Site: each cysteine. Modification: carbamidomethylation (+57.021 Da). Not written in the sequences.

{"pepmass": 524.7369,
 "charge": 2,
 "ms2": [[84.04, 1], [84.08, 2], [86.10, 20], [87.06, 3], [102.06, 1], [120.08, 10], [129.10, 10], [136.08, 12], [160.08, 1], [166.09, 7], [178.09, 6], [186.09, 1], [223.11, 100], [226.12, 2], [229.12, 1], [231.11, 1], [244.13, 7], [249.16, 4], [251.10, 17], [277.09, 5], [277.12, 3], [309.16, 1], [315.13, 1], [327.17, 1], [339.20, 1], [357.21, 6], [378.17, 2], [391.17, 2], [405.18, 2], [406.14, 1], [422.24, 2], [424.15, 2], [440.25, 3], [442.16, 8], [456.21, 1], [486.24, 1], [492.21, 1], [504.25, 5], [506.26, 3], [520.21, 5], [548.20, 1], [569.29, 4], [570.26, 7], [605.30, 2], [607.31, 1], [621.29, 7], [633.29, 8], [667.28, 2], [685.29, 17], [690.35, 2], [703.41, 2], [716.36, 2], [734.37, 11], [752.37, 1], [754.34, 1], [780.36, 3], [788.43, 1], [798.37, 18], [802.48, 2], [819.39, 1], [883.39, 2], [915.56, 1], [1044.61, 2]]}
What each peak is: immonium E-H2O = 84.04 | immonium K-NH3 = 84.08 | immonium L/I = 86.10 | immonium E = 102.06 | immonium F = 120.08 | immonium Y = 136.08 | y1 = 166.09 | a2 = 223.11 | int(ID) = 229.12 | int(DK) = 244.13 | b2 = 251.10 | int(M(ox)E) = 277.09 | y2-H2O = 277.12 | int(IDK) = 357.21 | y3-CH4SO = 378.17 | int(DKM(ox)) = 391.17 | int(KM(ox)E) = 405.18 | y3-H2O = 424.15 | y3 = 442.16 | int(IDKM(ox)) = 504.25 | y4-CH4SO = 506.26 | int(DKM(ox)E) = 520.21 | y4 = 570.26 | b5 = 607.31 | y5-CH4SO = 621.29 | y5-H2O = 667.28 | y5 = 685.29 | b6-CH4SO = 690.35 | y6-CH4SO = 734.37 | b6 = 754.34 | y6-H2O = 780.36 | y6 = 798.37 | b7-CH4SO = 819.39 | b7 = 883.39
Proposed peptide: SYIDKM(ox)EF
Assignment confidence: firm, 99%
Alternatives: n/a
Calculated monoisotopic mass: 1047.4583 Da | Mass error: +0.9 ppm | Share of listed intensity explained: 81% | Residues whose order the peaks leave open: S1-Y2

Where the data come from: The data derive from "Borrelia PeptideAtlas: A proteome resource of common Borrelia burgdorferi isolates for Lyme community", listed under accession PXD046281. Species of origin: Borreliella burgdorferi. Sample conditions: run type: fraction series; strain: B31-5A4; extract: total proteome, high pH reversed-phase fractionation; fraction: fraction 12.